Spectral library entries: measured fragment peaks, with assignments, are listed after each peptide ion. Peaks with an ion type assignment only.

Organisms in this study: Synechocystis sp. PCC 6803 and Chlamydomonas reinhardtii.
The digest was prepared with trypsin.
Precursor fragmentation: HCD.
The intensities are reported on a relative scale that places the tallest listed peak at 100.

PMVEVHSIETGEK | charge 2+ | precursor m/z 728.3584
129.102[16] y1-H2O+
130.086[9] y1-NH3+
147.112[29] y1+
201.105[57] a2+
229.100[100] b2+
328.167[32] b3+
333.175[14] y3+
429.216[9] a4+
434.223[28] y4+
457.210[37] b4+
556.279[12] b5+
563.264[10] y5+
614.313[17] y11++
676.348[8] y6+
679.834[15] y12++
680.338[19] y12++ 13C
693.335[9] b6+
763.380[47] y7+
882.425[11] y8-H2O+
900.437[84] y8+
999.504[28] y9+
1128.548[30] y10+
1227.620[22] y11+
1228.621[29] y11+ 13C
1358.658[15] y12+
Confidence in the match: 99%

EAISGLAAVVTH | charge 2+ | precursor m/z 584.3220
156.076[42] y1+
201.087[100] b2+
257.124[78] y2+
356.193[30] y3+
526.296[45] y5+
597.336[33] y6+
767.433[29] y8+
854.472[79] y9+
Confidence in the match: 99%

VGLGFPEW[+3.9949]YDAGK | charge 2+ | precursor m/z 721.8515
120.081[22] imm. F
129.102[5] a2+
143.118[8] internal-GL-CO
157.097[7] b2+
171.112[5] internal-GL
177.102[7] internal-GF-CO
204.134[5] y2+
205.097[4] internal-GF
227.102[7] internal-PE
228.134[9] internal-GLG
275.170[7] y3+
327.201[4] b4+
375.203[6] internal-GLGF
390.197[10] y4+
417.175[11] internal-PEW[+3.9949]
485.217[15] y8++
553.261[10] y5+
695.265[11] internal-PEW[+3.9949]YD
743.337[14] y6+
766.304[8] internal-PEW[+3.9949]YDA
872.381[7] y7+
951.419[4] y8-H2O+
969.426[100] y8+
1116.498[7] y9+
1173.516[16] y10+
Confidence in the match: 90%

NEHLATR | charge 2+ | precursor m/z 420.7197
158.092[4] y1-NH3+
173.091[1] internal-AT
175.119[21] y1+
216.098[19] a2+
223.155[11] internal-HL-CO
226.082[7] b2-H2O+
227.066[2] b2-NH3+
239.113[1] internal-EH-CO
244.093[6] b2+
249.098[14] internal-EH-H2O
251.150[11] internal-HL
259.140[6] y2-NH3+
267.109[6] internal-EH
276.166[8] y2+
290.172[1] y5-H2O++
299.177[78] y5++
322.187[2] internal-HLA
329.193[2] y3-H2O+
330.175[3] y3-NH3+
347.203[55] y3+
354.693[13] y6-H2O++
362.182[3] internal-EHL-H2O
363.140[13] b3-H2O+
363.698[7] y6++
364.124[9] b3-NH3+
380.193[2] internal-EHL
381.151[17] b3+
411.713[2] prec-H2O++
412.206[13] prec-NH3++
442.277[2] y4-H2O+
443.260[3] y4-NH3+
460.287[100] y4+
477.208[2] b4-NH3+
494.236[4] b4+
548.242[1] b5-NH3+
565.273[1] b5+
580.320[4] y5-NH3+
597.346[61] y5+
708.376[1] y6-H2O+
726.388[5] y6+
Confidence in the match: 99%

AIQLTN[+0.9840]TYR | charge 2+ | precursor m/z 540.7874
157.133[100] a2+
185.128[24] b2+
328.155[24] y5++
439.230[82] y3+
554.259[30] y4+
655.305[98] y5+
768.386[54] y6+
879.424[32] y7-NH3+
896.447[67] y7+
Confidence in the match: 99%